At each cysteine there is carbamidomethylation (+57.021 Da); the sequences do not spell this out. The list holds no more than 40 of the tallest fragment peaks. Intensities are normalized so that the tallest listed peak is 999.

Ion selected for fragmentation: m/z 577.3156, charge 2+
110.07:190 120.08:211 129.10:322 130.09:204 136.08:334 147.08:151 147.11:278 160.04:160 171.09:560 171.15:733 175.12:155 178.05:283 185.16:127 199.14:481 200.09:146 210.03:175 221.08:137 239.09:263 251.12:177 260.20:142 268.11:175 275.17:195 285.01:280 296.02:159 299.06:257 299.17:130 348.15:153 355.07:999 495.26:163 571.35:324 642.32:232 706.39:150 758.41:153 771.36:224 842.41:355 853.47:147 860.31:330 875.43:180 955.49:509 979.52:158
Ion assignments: 147.11: y1 | 275.17: y3 | 495.26: y5 | 642.32: y6 | 771.36: y7 | 842.41: y8 | 955.49: y9 | 199.14: b2 | 129.10: y1-H2O | 130.09: y1-NH3 | 171.15: a2 | 120.08: F immonium | 136.08: Y immonium
Top candidate: VVLAEFGYAGK [0.99]
Matched intensity: 40%
Cleavages seen: 7 of 10
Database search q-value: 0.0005
Precursor neutral mass: 1152.617 Da
Order not fixed by the main ion series: G7-Y8, A9-G10

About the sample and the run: Digestion: trypsin. Fragments with a clear isotope pattern were recalculated as singly charged ions.